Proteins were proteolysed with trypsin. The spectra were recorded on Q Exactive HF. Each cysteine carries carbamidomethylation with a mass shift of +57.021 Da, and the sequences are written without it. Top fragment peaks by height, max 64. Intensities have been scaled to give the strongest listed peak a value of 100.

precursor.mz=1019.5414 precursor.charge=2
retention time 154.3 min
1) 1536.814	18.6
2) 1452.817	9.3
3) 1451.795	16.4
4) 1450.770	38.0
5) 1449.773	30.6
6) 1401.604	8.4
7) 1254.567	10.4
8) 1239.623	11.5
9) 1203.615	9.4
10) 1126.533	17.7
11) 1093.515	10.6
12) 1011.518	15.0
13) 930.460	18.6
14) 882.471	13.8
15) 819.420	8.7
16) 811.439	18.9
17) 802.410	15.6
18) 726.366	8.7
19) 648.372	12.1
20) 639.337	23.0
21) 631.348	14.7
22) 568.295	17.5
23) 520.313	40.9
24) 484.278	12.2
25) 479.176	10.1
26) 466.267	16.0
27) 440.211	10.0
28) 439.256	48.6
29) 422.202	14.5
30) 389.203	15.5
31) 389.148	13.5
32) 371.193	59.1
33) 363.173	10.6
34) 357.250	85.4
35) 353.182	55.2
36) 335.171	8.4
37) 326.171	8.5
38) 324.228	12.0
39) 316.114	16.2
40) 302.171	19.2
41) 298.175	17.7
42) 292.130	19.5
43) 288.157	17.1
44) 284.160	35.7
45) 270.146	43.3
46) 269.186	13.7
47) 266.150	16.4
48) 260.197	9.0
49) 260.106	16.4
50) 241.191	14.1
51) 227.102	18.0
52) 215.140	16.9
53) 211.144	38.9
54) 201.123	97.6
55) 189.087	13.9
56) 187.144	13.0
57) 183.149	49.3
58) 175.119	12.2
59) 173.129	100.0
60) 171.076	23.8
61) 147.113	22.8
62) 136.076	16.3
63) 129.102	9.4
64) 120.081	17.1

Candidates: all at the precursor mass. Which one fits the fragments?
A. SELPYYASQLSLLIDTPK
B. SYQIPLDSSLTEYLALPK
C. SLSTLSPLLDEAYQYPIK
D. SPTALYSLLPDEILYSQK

C, sequence SLSTLSPLLDEAYQYPIK.

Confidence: confident
Ion assignments: 129.102: y1-H2O+; 136.076: immonium Y; 147.113: y1+; 171.076: int ST-H2O; 173.129: a2+; 183.149: int PL-CO; 187.144: int TL-CO; 189.087: int ST; 201.123: b2+; 211.144: int PL; 215.140: int TL; 260.197: y2+; 270.146: b3-H2O+; 284.160: int LST-H2O; 288.157: b3+; 292.130: int YQ; 298.175: int LSP; 302.171: int LST; 316.114: int DEA; 324.228: int PLL; 357.250: y3+; 371.193: b4-H2O+; 389.203: b4+; 439.256: int PLLD; 479.176: int DEAY; 484.278: b5-H2O+; 520.313: y4+; 568.295: int PLLDE; 631.348: y5-NH3+; 639.337: int PLLDEA; 648.372: y5+; 811.439: y6+; 882.471: y7+; 1011.518: y8+; 1126.533: y9+; 1239.623: y10+; 1449.773: y12+; 1450.770: y12+ isotope